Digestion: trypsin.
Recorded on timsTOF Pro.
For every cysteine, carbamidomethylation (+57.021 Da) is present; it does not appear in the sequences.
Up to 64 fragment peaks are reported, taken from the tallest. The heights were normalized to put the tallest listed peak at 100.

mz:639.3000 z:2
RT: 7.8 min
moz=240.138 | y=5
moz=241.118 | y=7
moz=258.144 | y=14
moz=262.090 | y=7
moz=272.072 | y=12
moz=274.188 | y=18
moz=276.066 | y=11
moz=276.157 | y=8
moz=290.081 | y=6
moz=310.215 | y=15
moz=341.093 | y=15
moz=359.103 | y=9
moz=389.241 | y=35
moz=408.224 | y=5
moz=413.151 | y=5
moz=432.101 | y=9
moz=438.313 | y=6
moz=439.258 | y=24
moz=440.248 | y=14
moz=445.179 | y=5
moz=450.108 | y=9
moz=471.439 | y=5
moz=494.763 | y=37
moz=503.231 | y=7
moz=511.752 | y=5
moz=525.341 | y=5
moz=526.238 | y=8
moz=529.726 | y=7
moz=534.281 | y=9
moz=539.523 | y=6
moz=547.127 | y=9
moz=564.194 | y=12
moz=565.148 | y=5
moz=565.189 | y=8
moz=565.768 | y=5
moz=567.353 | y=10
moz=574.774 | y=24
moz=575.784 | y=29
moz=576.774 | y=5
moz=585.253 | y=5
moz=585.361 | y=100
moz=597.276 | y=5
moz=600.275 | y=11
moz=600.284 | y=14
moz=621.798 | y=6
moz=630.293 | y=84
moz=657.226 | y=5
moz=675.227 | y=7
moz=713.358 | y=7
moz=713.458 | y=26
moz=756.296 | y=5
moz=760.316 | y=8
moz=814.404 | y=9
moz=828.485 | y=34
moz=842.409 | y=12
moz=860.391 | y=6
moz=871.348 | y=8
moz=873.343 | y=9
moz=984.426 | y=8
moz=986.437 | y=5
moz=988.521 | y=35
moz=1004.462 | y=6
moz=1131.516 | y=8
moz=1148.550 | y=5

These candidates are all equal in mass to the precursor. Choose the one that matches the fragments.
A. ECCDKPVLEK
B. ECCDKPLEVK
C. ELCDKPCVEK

Pick A, ECCDKPVLEK. Tally of matched b and y ions: 13 for A, 10 for B and 3 for C.

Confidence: firm, 99%
Ions assigned: 258.144 [y2-H2O], 262.090 [a2], 272.072 [b2-H2O], 276.066 [internal-CD], 276.157 [y2], 290.081 [b2], 310.215 [internal-PVL], 389.241 [y3], 432.101 [b3-H2O], 439.258 [internal-PVLE], 445.179 [b7++], 450.108 [b3], 494.763 [y8++], 547.127 [b4-H2O], 564.194 [internal-CCDK], 565.148 [b4], 565.768 [y9-H2O++], 567.353 [y5-H2O], 574.774 [y9++], 585.361 [y5], 630.293 [precursor-H2O++], 675.227 [b5-H2O], 713.458 [y6], 828.485 [y7], 871.348 [b7-H2O], 984.426 [b8-H2O], 988.521 [y8], 1131.516 [y9-NH3], 1148.550 [y9]